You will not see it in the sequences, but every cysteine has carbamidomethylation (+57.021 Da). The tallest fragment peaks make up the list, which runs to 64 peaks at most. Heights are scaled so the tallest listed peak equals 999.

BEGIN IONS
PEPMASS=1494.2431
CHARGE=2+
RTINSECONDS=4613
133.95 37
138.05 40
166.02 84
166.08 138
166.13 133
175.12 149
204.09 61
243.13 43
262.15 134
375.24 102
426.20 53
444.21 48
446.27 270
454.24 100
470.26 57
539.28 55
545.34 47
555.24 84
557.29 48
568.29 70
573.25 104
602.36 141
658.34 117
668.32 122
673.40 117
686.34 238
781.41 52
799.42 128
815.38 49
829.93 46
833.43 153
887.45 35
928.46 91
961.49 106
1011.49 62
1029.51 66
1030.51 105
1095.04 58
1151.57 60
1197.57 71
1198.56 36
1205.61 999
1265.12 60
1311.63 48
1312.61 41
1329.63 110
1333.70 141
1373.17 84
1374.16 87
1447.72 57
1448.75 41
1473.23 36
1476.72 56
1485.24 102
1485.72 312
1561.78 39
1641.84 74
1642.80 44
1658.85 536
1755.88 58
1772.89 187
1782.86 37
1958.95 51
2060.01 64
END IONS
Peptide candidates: {"IESEGGLIETWNPNNKPFQCAGVALSR": 0.99}
PTMs: only the fixed ones | Theoretical neutral mass: 2986.4607 Da | Error: +3.7 ppm | Explained intensity: 78% | Cleavages seen: 20 of 26 | Precursor neutral mass: 2986.472 Da | Order not shown by the fragments: I1-E2, S3-G6, P17-F18
Peak assignments: {"175.12": "y(1)", "243.13": "b(2)", "262.15": "y(2)", "375.24": "y(3)", "446.27": "y(4)", "454.24": "internal-PNNK", "545.34": "y(5)", "555.24": "b(6)-H2O", "573.25": "b(6)", "602.36": "y(6)", "658.34": "a(7)", "668.32": "b(7)-H2O", "673.40": "y(7)", "686.34": "b(7)", "799.42": "b(8)", "829.93": "y(15)++", "833.43": "y(8)", "928.46": "b(9)", "961.49": "y(9)", "1011.49": "b(10)-H2O", "1029.51": "b(10)", "1030.51": "y(18)++", "1095.04": "y(19)++", "1151.57": "y(20)++", "1197.57": "b(11)-H2O", "1205.61": "y(11)", "1311.63": "b(12)-H2O", "1312.61": "b(12)-NH3", "1329.63": "b(12)", "1333.70": "y(12)", "1373.17": "y(25)++", "1485.24": "precursor-H2O++", "1485.72": "precursor-NH3++", "1561.78": "y(14)", "1658.85": "y(15)", "1772.89": "y(16)", "1782.86": "b(16)", "1958.95": "y(17)", "2060.01": "y(18)"}

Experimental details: The digesting enzyme was trypsin. The technique used to fragment the peptides was HCD.